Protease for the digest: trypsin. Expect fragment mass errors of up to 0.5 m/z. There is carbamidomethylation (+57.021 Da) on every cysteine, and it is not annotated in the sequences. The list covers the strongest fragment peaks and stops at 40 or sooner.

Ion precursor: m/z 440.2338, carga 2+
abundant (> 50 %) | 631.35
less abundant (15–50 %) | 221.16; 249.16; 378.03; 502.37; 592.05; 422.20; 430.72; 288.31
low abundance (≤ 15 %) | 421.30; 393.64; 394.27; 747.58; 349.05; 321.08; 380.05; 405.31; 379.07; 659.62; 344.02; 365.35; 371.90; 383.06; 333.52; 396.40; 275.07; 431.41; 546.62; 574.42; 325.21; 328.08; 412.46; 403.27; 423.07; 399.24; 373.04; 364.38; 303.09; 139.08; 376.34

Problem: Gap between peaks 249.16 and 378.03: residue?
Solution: Delta = 128.87; match: glutamate (E) (residue mass 129.04).

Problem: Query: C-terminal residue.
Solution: The residue is arginine (R).

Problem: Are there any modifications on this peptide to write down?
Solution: Negative.

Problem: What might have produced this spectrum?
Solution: TFEVDIR
Confidence in the match: 90%

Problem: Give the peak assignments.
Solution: [(221.16, "a2"), (249.16, "b2"), (288.31, "y2"), (378.03, "b3"), (379.07, "b3 13C"), (403.27, "y3"), (502.37, "y4"), (592.05, "b5"), (631.35, "y5")]

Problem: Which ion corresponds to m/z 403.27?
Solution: The signal at m/z 403.27 is annotated y3: the last 3 residues (DIR), charge 1+.